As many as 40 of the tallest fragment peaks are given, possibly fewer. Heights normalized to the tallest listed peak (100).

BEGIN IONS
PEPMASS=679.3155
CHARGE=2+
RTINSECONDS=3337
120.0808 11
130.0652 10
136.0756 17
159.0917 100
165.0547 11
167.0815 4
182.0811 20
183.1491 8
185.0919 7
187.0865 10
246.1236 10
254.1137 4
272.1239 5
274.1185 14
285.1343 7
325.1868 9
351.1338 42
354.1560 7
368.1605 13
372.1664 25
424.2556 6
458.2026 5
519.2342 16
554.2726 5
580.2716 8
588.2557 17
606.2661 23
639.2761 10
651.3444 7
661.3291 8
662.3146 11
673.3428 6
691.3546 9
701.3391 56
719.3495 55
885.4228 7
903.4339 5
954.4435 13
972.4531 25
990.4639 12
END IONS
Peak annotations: imm. W at 159.0917 | b6-H2O at 701.3391 | b6 at 719.3495 | b9-H2O at 972.4531 | b3 at 372.1664 | b5 at 606.2661 | y1 at 182.0811 | b5-H2O at 588.2557 | imm. Y at 136.0756 | b4 at 519.2342 | internal SW at 274.1185 | y2 at 368.1605 | b9 at 990.4639 | imm. F at 120.0808 | y5 at 639.2761 | internal SW-CO at 246.1236 | a6 at 691.3546 | b3-H2O at 354.1560 | internal FH at 285.1343 | internal PS at 185.0919 | b8-H2O at 885.4228 | internal PSSW at 458.2026 | b8 at 903.4339 | internal PSS at 272.1239 | internal PS-H2O at 167.0815 | internal PSS-H2O at 254.1137
Ranked matches:
  SFHFSLPSSWY (prob. 0.99)
Modifications: none | Molecular formula: C67H84N14O17 | Share of listed intensity explained: 76% | Backbone bonds with an ion: 7 of 10 | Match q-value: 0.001 | Protein match: Isoform 1 of Complement decay-accelerating factor (CD55, P08174-2) | Observed mass: 1356.616 Da | Cleavage: one end was not made by the enzyme

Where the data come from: The analysed material came from Homo sapiens. Digestion enzyme: trypsin. Note that the data were acquired on Orbitrap Fusion Lumos with HCD fragmentation.